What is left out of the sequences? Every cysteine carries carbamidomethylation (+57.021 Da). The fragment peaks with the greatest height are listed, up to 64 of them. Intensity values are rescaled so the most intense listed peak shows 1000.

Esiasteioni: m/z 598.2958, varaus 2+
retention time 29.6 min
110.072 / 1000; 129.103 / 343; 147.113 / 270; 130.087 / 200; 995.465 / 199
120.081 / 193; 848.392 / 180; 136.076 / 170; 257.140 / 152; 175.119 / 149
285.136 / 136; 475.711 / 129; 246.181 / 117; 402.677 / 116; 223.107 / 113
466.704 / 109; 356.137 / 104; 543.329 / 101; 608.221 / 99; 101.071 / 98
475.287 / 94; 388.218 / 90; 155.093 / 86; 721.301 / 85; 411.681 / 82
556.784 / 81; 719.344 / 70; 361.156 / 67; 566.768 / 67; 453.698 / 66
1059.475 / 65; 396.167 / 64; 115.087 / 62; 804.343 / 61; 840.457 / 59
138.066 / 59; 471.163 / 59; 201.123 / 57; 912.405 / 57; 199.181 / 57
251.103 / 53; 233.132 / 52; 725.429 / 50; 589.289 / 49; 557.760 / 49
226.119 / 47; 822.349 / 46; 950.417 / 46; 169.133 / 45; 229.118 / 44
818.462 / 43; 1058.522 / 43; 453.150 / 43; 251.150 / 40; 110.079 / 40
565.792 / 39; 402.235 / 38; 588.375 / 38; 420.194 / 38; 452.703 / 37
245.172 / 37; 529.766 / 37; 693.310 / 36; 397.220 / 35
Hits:
#1 HW[Dioxidation]DHLTQVK (confidence 0.90)
PTMs: dioxidation on W2
Molecular formula: C53H78N16O16
Calculated monoisotopic mass: 1194.5782 Da
Bond coverage: 8 of 8
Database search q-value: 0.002
From protein: Enoyl-CoA hydratase, mitochondrial (ECHS1, P30084)
Species: Homo sapiens
Observed mass: 1194.577 Da
Matched peaks: 147.113 y1, 246.181 y2, 475.287 y4, 588.375 y5, 725.429 y6, 840.457 y7, 1058.522 y8, 529.766 y8++, 356.137 b2, 471.163 b3, 608.221 b4, 721.301 b5, 361.156 b5++, 822.349 b6, 411.681 b6++, 950.417 b7, 475.711 b7++, 129.103 y1-H2O, 130.087 y1-NH3, 453.150 b3-H2O, 804.343 b6-H2O, 402.677 b6-H2O++, 466.704 b7-H2O++, 693.310 a5, 589.289 parent-H2O++, 251.150 int. HL, 101.071 immonium Q, 110.072 immonium H

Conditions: The specimen is from Homo sapiens. Recorded for this sample: strain: VCaP; material: prostate cancer cell line. Proteins were subjected to digestion with trypsin. Instrument: Q Exactive Plus, HCD.